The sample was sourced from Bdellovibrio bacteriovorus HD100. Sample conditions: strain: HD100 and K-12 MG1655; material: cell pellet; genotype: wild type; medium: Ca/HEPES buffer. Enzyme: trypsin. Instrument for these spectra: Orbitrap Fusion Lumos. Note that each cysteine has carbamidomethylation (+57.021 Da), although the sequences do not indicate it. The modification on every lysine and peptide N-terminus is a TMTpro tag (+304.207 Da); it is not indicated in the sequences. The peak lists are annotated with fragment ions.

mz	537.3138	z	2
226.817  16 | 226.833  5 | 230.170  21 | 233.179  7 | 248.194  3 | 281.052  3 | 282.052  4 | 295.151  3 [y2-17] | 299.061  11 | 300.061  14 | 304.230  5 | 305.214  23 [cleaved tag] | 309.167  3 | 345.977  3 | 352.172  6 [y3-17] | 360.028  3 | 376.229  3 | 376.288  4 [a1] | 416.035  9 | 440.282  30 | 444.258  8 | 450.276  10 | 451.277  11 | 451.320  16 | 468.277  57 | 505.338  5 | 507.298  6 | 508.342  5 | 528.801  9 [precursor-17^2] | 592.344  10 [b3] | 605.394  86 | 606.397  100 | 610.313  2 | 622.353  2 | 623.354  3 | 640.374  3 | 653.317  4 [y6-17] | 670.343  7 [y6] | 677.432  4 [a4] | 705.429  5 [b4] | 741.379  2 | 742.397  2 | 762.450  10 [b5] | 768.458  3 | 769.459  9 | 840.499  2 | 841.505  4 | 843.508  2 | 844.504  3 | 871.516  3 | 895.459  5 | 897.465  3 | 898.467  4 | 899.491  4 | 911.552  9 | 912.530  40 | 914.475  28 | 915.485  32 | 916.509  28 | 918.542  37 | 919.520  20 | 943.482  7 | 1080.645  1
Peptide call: VMGIGHR (probable)
Chemical formula: C40[13C]7H81N13[15N]2O11S
Calculated monoisotopic mass: 1072.6136 Da
Backbone bonds with an ion: 4 of 6
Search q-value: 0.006
From protein: Citrate synthase (citZ, Q6MQB4)
Organism: Bdellovibrio bacteriovorus
Stretches of unproven order: M2-G3, H6-R7